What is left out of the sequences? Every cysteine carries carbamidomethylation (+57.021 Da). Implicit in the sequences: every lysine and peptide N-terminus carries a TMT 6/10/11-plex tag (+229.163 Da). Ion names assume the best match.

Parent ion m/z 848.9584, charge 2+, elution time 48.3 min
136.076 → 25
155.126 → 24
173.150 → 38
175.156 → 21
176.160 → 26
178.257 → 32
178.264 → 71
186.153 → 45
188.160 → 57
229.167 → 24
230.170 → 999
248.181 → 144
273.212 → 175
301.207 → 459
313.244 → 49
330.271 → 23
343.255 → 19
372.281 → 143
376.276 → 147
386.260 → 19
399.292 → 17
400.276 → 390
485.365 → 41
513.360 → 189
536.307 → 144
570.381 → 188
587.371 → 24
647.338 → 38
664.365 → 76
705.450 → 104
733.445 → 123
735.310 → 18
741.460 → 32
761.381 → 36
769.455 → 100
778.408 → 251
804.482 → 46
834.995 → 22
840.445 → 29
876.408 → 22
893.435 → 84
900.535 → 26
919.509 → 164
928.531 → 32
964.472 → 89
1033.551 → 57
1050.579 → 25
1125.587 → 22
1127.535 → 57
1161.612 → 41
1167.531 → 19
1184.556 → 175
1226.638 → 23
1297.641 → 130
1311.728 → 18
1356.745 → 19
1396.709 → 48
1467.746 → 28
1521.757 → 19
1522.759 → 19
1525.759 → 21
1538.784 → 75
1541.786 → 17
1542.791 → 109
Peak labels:
136.076: imm Y
230.170: whole tag
273.212: a1
301.207: b1
372.281: a2
376.276: y1
400.276: b2
485.365: a3
513.360: b3
536.307: y2
570.381: b4
647.338: y3-NH3
664.365: y3
705.450: a5
733.445: b5
761.381: y4-NH3
778.408: y4
804.482: b6
840.445: parent-NH3++
876.408: y5-NH3
893.435: y5
919.509: b7
964.472: y6
1033.551: b8
1127.535: y7
1161.612: b9
1167.531: y8-NH3
1184.556: y8
1297.641: y9
1396.709: y10
Likeliest peptide: AVLGYADNQCK 99%
Mods: only the fixed ones
Precursor mass error: +0.2 ppm
Backbone bonds with an ion: 10 of 10
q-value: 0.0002
Protein's organism: Cricetulus griseus
Precursor neutral mass: 1695.902 Da
Stretches of unproven order: none

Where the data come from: Sample origin: Cricetulus griseus. Recorded for this sample: tmt channels: CHO-K1-IgG cells, CHL-YN-IgG cells, lung tissue (triplicates); fraction: 12. The digestion used trypsin. Instrument and fragmentation method: Orbitrap Fusion Lumos, HCD.